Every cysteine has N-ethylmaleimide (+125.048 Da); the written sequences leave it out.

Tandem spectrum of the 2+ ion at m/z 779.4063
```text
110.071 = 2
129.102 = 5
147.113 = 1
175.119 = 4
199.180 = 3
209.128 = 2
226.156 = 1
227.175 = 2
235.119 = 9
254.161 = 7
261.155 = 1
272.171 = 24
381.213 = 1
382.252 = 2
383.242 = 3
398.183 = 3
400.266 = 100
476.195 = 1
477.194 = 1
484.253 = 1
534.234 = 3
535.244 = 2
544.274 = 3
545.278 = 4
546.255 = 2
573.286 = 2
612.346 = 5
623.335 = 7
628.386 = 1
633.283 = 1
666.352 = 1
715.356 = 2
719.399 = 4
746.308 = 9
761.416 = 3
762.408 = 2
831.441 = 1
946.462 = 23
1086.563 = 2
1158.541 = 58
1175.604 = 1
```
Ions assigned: 147.11 y1, 400.27 y3, 612.35 y5, 573.29 y9²⁺, 227.18 b2, 831.44 b7, 946.46 b8, 1158.54 b10, 129.10 y1-H2O, 383.24 y3-NH3, 199.18 a2, 254.16 int. PR, 534.23 int. DFRD
Proposed peptide: LIADFRDDPDPRK
P(correct): 98%
Mods: none
Elemental formula: C68H108N20O22
Mass error: +2.1 ppm
Bond coverage: 6 of 12
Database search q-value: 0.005
Organism: Rattus norvegicus
Residues the ladder does not order: A3-D4, F5-D7, P9-D10, P11-R12

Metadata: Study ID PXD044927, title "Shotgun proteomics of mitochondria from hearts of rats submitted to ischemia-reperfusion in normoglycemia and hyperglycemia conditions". The sample comes from Rattus norvegicus. Sample details: material: cardiac mitochondria; treatment: ex vivo ischemia-reperfusion; medium: hyperglycemic Krebs-Henseleit buffer. Protease: trypsin. The instrument in this experiment was Q Exactive HF.